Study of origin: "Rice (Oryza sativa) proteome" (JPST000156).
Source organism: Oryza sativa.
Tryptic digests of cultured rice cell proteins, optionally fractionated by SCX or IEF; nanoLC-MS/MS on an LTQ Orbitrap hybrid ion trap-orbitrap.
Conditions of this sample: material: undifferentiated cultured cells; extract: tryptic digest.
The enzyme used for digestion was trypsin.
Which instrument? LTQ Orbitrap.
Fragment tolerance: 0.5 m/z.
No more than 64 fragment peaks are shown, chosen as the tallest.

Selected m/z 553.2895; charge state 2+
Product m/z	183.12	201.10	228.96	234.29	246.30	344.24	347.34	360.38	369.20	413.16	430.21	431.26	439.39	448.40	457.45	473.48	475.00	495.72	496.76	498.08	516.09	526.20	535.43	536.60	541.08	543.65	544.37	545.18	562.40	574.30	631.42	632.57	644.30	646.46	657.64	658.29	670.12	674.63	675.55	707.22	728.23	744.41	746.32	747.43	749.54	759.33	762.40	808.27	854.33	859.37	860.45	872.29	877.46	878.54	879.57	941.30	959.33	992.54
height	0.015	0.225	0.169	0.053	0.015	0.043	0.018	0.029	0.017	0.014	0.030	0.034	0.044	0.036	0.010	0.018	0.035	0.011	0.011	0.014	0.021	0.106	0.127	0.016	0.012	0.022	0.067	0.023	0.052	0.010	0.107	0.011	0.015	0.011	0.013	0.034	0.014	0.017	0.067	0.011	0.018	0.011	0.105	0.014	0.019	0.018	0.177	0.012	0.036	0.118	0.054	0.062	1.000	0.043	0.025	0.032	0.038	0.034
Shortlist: {"DIDSLNTLSK": 0.99}
Modifications: none | Theoretical neutral mass: 1104.5663 Da | Mass error: -1.6 ppm | Backbone bonds with an ion: 6 of 9 | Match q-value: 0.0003 | Neutral mass: 1104.564 Da | Order not shown by the fragments: D1-I2, T7-L8, S9-K10
Interpreted peaks: y2 at 234.29 | y4 at 448.40 | y5 at 562.40 | y6 at 675.55 | y7 at 762.40 | y8 at 877.46 | y8^2 at 439.39 | b2 at 228.96 | b3 at 344.24 | b6 at 658.29 | y8-H2O at 859.37 | b5-H2O at 526.20 | a2 at 201.10 | y8+i at 878.54